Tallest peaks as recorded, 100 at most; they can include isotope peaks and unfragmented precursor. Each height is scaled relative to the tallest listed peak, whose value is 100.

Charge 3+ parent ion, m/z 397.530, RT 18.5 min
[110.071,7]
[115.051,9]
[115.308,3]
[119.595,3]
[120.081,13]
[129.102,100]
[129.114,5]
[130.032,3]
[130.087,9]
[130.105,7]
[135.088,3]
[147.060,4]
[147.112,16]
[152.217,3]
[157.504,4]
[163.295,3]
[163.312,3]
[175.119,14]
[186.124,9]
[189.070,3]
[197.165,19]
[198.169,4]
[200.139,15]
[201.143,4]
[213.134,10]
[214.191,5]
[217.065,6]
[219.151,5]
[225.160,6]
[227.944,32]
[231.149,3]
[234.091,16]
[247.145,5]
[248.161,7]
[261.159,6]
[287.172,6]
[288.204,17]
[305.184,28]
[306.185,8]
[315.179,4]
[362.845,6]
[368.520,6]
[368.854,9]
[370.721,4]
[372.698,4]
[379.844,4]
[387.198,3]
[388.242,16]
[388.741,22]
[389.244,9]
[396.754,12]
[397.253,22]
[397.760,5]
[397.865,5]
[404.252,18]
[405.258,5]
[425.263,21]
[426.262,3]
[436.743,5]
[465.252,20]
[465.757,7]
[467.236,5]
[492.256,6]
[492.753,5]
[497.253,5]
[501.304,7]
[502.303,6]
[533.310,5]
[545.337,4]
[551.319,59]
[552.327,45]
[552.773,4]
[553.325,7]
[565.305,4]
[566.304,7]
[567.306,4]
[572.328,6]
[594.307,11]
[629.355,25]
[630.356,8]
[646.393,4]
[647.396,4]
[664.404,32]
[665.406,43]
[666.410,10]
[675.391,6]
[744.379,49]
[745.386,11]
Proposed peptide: TC(cam)GKDGFHIR
Posterior probability: 0.99
Not ruled out: n/a
Theoretical neutral mass: 1189.5662 Da | Explained intensity: 24% | Bond coverage: 8 of 9 | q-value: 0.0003 | From protein: 60S ribosomal protein L10-like (Rpl10l, A0AAX6NS32) | Residues: 79-88 | Protein's organism: Heterocephalus glaber | Neutral mass: 1189.568 Da | Order not fixed by the main ion series: T1-C2
Peak annotations: {"110.07": "H immonium", "120.08": "F immonium", "129.11": "R immonium", "175.12": "y1", "213.13": "y3++", "234.09": "a2", "288.20": "y2", "315.18": "y5++", "372.70": "y6++", "425.26": "y3", "426.26": "y3 13C", "436.74": "y7++", "465.25": "y8++", "465.76": "y8++ 13C", "572.33": "y4", "629.36": "y5", "630.36": "y5 13C", "744.38": "y6", "745.39": "y6 13C"}
Likely co-fragmented peptide: KIFVGTK, charge 2, m/z 396.75; its peaks: y1 147.11, y2 248.16, y3 305.18, y4 404.25, y5 551.32, b6 646.39, y6 664.40

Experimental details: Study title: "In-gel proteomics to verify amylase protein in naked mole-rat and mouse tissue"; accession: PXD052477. Organisms in this study: Mus musculus and Heterocephalus glaber. Recorded for this sample: extract: in-gel tryptic digest. The peptides come from proteins digested with trypsin. Mass spectrometer: Orbitrap Exploris 480. Fragmentation method: HCD.